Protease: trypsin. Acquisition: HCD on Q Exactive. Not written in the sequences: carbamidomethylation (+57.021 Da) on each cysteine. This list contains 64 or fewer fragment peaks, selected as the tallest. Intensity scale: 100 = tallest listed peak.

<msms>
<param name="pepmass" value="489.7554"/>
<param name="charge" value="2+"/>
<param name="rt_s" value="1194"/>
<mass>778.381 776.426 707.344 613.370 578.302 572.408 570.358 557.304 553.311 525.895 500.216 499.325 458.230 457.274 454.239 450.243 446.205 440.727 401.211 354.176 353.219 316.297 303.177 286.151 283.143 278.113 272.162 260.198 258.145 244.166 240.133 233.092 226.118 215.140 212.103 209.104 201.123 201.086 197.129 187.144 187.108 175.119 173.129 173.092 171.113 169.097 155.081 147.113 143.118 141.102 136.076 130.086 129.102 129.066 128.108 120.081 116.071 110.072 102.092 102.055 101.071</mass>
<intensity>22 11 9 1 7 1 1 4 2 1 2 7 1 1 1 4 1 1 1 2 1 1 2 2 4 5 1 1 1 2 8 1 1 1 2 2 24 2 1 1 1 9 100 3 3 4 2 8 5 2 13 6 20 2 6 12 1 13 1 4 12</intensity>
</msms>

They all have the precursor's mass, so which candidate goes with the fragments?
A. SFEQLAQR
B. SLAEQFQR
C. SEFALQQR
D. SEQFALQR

Pick B, SLAEQFQR.

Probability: 0.99
Assigned peaks: 101.071 is imm Q, 102.055 is imm E, 120.081 is imm F, 173.092 is int(AE-CO), 173.129 is a2, 175.119 is y1, 201.086 is int(AE), 201.123 is b2, 244.166 is a3, 272.162 is b3, 286.151 is y2-NH3, 303.177 is y2, 354.176 is y5++, 450.243 is y3, 578.302 is y4, 707.344 is y5, 778.381 is y6